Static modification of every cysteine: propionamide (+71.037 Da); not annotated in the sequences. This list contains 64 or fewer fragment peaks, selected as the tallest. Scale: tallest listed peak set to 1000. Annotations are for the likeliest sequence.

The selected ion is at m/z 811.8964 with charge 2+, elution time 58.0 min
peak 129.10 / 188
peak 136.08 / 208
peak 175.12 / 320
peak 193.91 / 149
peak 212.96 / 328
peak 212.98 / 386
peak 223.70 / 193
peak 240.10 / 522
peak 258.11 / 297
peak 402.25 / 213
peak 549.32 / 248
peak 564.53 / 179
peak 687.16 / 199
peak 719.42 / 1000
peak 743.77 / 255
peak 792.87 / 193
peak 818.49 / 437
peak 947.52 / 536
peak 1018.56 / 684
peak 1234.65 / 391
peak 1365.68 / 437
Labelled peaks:
  175.12 y1
  240.10 b2-H2O
  258.11 b2
  402.25 y3
  549.32 y4
  719.42 y6
  818.49 y7
  947.52 y8
  1018.56 y9
  1234.65 y11
  1365.68 y12
Call: EQMSEAEVGLFVQR
Match probability: 0.99
Mods: none | Chemical formula: C69H111N19O24S | Explained intensity: 69% | Cleavages seen: 9 of 13 | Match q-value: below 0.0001 | Observed mass: 1621.778 Da | Stretches of unproven order: E1-Q2, S4-E5, G9-L10, V12-Q13

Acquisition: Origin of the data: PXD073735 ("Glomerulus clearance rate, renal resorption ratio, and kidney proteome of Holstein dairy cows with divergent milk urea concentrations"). The material is from Bos taurus. enzyme=trypsin. Instrument: Q Exactive HF.